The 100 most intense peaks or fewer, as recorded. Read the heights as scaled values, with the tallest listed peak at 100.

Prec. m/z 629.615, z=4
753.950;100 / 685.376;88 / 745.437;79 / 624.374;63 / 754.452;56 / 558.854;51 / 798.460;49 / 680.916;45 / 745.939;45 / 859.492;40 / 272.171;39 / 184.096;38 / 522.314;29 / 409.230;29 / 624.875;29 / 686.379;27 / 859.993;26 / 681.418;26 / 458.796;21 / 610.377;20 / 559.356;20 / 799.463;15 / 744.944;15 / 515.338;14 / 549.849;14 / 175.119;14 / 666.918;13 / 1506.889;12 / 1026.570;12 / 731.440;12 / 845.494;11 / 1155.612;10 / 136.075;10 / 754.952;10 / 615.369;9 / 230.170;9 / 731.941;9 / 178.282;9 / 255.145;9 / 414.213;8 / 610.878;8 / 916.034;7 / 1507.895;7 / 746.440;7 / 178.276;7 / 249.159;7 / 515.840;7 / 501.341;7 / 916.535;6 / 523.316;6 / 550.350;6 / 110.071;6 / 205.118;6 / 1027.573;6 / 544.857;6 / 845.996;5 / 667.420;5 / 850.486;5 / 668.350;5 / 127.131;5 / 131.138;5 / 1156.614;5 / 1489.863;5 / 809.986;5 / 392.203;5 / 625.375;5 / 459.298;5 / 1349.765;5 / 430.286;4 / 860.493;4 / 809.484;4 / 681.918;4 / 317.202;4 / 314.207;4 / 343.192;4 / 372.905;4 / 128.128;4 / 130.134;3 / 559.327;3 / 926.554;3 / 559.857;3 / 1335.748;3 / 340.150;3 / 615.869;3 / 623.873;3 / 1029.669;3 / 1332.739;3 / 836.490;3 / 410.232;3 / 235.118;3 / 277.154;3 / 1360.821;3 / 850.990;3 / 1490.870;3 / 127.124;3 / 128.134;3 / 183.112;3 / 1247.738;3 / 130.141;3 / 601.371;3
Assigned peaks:
175.119,y1+
272.171,y2+
409.230,y3+
205.118,y3++
522.314,y4+
685.376,y5+
343.192,y5++
798.460,y6+
1026.570,y7+
1155.612,y8+
317.202,b1+
430.286,b2+
559.327,b3+
458.796,b4++
1029.669,b5+
515.338,b5++
558.854,b6++
1247.738,b7+
624.374,b7++
1360.821,b8+
680.916,b8++
1489.863,b9+
745.437,b9++
859.492,b10++
916.034,b11++
255.145,y2-NH3+
392.203,y3-NH3+
668.350,y5-NH3+
549.849,b6-H2O++
615.369,b7-H2O++
850.486,b10-H2O++
235.118,HP internal
249.159,IY-CO internal
277.154,IY internal
414.213,YIH internal
110.071,imm. H
136.075,imm. Y
230.170,whole tag
127.124,tag reporter
127.131,tag reporter
128.128,tag reporter
128.134,tag reporter
130.134,tag reporter
130.141,tag reporter
131.138,tag reporter
410.232,y3+ 13C
459.298,b4++ 13C
515.840,b5++ 13C
523.316,y4+ 13C
550.350,b6-H2O++ 13C
559.356,b6++ 13C
559.857,b6++ 13C2
615.869,b7-H2O++ 13C
624.875,b7++ 13C
625.375,b7++ 13C2
681.418,b8++ 13C
681.918,b8++ 13C2
686.379,y5+ 13C
745.939,b9++ 13C
746.440,b9++ 13C2
799.463,y6+ 13C
850.990,b10-H2O++ 13C
859.993,b10++ 13C
860.493,b10++ 13C2
916.535,b11++ 13C
1027.573,y7+ 13C
1156.614,y8+ 13C
1490.870,b9+ 13C
Proposed sequence: (+229.16)-SIEK(+229.16)ISMLEK(+100.02)IYIHPR
Match confidence: 90%
PTMs: a TMT 6/10/11-plex tag on the N-terminus, a TMT 6/10/11-plex tag on K4 and succinylation on K10
Formula: C109[13C]8H193N25[15N]2O31S
Theoretical neutral mass: 2514.4286 Da
Share of listed intensity explained: 72%
Bonds covered: 15 of 15
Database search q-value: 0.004
From protein: Prothrombin (F2, A0A8C0SEK6)
Location: 485-500
Residues whose order the peaks leave open: none

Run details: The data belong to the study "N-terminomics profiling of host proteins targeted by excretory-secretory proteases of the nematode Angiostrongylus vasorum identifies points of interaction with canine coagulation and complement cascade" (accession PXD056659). Organisms in this study: Canis lupus familiaris and Angiostrongylus vasorum. The sample: material: plasma (citrate); health: healthy; tmt channels: Angiostrongylus vasorum ESP-treated and PBS control, 5 dogs each; extract: post-polymer N-terminal peptides (TAILS). Enzyme: trypsin. Fragmentation was carried out by HCD, with Orbitrap Fusion Lumos as the instrument.